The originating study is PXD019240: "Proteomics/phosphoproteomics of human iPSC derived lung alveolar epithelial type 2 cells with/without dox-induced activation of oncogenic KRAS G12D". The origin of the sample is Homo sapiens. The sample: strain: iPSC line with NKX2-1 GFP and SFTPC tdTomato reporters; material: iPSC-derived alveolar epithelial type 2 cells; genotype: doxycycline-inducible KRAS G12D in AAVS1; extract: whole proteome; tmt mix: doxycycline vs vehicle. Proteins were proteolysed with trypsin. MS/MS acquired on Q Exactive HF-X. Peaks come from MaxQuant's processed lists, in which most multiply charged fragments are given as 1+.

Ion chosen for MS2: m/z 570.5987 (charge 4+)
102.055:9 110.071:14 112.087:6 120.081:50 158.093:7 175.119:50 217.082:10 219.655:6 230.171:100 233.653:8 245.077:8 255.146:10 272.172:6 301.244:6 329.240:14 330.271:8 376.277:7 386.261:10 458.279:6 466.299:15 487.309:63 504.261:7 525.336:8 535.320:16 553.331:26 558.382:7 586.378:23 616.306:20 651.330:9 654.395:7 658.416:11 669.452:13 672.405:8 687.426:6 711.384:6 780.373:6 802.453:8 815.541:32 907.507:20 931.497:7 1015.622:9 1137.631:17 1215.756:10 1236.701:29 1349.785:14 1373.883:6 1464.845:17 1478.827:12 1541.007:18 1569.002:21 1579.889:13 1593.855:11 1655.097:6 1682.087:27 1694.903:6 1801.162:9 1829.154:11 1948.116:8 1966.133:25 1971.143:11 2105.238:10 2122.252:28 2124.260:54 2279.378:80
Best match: [+229.1629]-LK[+229.1629]DAEK[+229.1629]PVLFFER (99%)
Chemical formula: C99[13C]12H178N21[15N]3O26
Calculated mass: 2278.3658 Da
Mass error: -0.0 ppm
Taxon: Homo sapiens
Assignments:
ion	m/z
tag ion	230.17
precursor	2279.38
y_1	175.12
imm(F)	120.08
b_3	815.54
b_9	1682.09
b_8	1569.00
y_7	907.51
a_8	1541.01
y_10	1464.85
b_10	1829.15
a_10	1801.16
b_5	1015.62
imm(E)	102.06
y_1-NH3	158.09
y_5	711.38
imm(R-NH3)	112.09